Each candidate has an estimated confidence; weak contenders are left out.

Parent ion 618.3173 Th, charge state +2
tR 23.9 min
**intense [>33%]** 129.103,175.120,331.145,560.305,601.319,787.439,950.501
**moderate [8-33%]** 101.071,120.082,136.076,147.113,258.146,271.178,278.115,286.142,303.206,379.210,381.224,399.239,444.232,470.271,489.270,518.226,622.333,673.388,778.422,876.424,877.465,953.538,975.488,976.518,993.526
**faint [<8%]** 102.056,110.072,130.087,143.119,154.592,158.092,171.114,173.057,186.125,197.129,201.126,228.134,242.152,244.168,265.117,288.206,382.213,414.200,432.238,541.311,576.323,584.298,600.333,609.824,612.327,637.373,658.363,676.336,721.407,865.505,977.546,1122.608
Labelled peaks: 950.501 y9 | 787.439 y8 | 560.305 y6 | 129.103 y1-H2O | 136.076 Imm-Y | 673.388 y7 | 489.270 y5 | 286.142 b3 | 258.146 a3 | 147.113 y1 | 303.206 y3 | 102.056 Imm-E | 130.087 y1-NH3 | 242.152 LAG internal | 676.336 b6 | 432.238 y4 | 173.057 b2
Peptide matches:
- DGIYNLAGEGVK (confidence 0.99)
PTMs: none | Theoretical neutral mass: 1234.6194 Da | Precursor error: +0.6 ppm | Taxon: Acididesulfobacillus acetoxydans | Measured neutral mass: 1234.620 Da
Probable co-eluting peptide: AADRYGIEVVGVKDGFR [z=3] - 175.120 y1 | 379.210 y3 | 622.333 y5 | 721.407 y6 | 778.422 y7 | 876.424 b8

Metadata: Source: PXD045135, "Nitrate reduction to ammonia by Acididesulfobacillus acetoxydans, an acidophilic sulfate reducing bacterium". Taxonomy: Acididesulfobacillus acetoxydans. Proteolytic enzyme: trypsin. Spectra were recorded on Orbitrap Exploris 480 using HCD fragmentation.